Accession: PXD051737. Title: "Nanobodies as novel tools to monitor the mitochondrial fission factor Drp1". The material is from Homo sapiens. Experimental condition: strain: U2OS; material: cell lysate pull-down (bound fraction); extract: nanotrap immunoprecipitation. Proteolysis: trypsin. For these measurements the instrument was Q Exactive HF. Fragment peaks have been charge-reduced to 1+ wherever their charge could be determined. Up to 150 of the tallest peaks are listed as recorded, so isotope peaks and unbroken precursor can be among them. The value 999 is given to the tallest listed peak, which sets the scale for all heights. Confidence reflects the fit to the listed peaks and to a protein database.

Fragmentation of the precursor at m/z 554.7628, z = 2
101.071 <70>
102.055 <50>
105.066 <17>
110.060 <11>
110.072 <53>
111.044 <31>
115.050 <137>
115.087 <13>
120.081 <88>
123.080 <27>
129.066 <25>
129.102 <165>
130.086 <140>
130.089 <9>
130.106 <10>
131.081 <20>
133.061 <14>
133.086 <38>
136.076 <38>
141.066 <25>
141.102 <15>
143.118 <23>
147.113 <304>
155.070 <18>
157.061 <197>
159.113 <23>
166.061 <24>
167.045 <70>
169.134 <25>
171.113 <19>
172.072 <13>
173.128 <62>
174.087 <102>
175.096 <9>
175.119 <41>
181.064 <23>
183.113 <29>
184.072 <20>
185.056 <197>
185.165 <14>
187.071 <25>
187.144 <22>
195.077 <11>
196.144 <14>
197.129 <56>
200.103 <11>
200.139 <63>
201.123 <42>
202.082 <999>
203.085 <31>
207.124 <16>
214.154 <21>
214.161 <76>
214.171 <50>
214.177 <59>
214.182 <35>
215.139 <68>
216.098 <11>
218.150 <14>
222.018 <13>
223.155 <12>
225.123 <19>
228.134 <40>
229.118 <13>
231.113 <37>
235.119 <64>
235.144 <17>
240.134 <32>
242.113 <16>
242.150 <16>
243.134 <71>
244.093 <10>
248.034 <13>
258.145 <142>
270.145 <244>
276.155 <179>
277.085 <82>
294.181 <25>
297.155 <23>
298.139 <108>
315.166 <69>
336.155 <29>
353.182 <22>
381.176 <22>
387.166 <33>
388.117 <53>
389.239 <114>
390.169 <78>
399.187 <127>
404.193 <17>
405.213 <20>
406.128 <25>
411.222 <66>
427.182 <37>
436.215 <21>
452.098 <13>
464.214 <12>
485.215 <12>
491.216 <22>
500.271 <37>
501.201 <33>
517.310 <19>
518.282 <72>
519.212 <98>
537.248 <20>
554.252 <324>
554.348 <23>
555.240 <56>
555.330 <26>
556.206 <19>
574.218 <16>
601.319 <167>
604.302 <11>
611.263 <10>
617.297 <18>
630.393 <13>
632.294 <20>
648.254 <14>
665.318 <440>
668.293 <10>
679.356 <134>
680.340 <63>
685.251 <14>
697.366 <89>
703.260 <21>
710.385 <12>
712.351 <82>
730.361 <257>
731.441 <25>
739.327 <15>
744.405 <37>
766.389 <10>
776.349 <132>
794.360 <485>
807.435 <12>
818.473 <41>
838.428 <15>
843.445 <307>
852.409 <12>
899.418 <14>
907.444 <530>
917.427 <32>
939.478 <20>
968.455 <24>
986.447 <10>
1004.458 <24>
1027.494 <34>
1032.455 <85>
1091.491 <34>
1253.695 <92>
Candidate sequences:
* SNLEM[+15.9949]EIEK, 99%
PTMs: oxidation on M5 | Theoretical neutral mass: 1107.5118 Da | Mass error: -0.7 ppm | Intensity explained: 58% | Backbone bonds with an ion: 7 of 8 | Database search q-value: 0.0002 | Organism: Homo sapiens | Neutral mass: 1107.511 Da
Assigned peaks:
102.06 immonium E
129.10 y1-H2O
130.09 y1-NH3
130.11 y1-H2O isotope
147.11 y1
174.09 a2
184.07 b2-H2O
185.06 b2-NH3
200.14 internal NL-CO
202.08 b2
203.09 b2 isotope
215.14 internal LE-CO
225.12 internal LE-H2O
228.13 internal NL
243.13 internal LE
258.15 y2-H2O
276.16 y2
277.09 internal EM[+15.9949]
297.16 b3-H2O
298.14 b3-NH3
315.17 b3
388.12 internal EM[+15.9949]E-H2O
389.24 y3
390.17 internal LEM[+15.9949]
406.13 internal EM[+15.9949]E
427.18 b4-NH3
500.27 y4-H2O
518.28 y4
519.21 internal LEM[+15.9949]E
574.22 b5-NH3
601.32 y5-CH4SO
665.32 y5
703.26 b6-NH3
730.36 y6-CH4SO
776.35 y6-H2O
794.36 y6
843.45 y7-CH4SO
907.44 y7
1004.46 y8-NH3